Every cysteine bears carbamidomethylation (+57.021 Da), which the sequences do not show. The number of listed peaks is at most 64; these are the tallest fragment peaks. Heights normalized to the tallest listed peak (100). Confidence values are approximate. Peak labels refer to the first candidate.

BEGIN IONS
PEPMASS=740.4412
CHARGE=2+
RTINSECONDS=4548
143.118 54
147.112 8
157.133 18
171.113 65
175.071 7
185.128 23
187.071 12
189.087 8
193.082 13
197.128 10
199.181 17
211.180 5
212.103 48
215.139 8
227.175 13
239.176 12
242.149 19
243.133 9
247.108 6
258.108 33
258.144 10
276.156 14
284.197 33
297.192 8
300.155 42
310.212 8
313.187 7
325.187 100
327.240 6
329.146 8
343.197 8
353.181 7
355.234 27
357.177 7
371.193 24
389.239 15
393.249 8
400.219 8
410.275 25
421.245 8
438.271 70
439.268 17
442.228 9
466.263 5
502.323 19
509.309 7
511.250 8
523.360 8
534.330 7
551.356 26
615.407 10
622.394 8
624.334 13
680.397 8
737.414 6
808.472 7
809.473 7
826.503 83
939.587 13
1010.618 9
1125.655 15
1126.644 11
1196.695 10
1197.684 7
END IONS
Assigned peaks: 143.118 (a2+), 147.112 (y1+), 171.113 (b2+), 258.108 (internal-ADA), 258.144 (y2-H2O+), 276.156 (y2+), 284.197 (b3+), 300.155 (internal-LAD), 325.187 (internal-LPN), 327.240 (a4+), 355.234 (b4+), 371.193 (internal-LADA), 389.239 (y3+), 438.271 (internal-LPNL), 502.323 (y4+), 551.356 (internal-PNLLI), 615.407 (y5+), 680.397 (internal-PNLLIE), 809.473 (y7-NH3+), 826.503 (y7+), 939.587 (y8+), 1010.618 (y9+), 1125.655 (y10+), 1196.695 (y11+)
Candidate sequences:
* AVLADALPNLLIEK - 0.99
Elemental formula: C68H118N16O20 | Precursor error: -2.0 ppm | Explained intensity: 61% | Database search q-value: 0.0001 | Organism: Madurella mycetomatis

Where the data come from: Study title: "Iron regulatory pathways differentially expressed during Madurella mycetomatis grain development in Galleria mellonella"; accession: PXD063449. Sample species: Madurella mycetomatis. Madurella mycetomatis grain formation was studied in a Galleria mellonella larval infection model by transcriptomics. Conditions of this sample: strain: MM55; material: mycelia; treatment: iron limitation; time: 7 days; medium: iron-deplete yeast nitrogen base with glucose and glutamine, pH 6.5; extract: SDS lysate, FASP tryptic digest. Proteins were cut into peptides with trypsin. The instrument was Q Exactive, and the fragmentation method was HCD.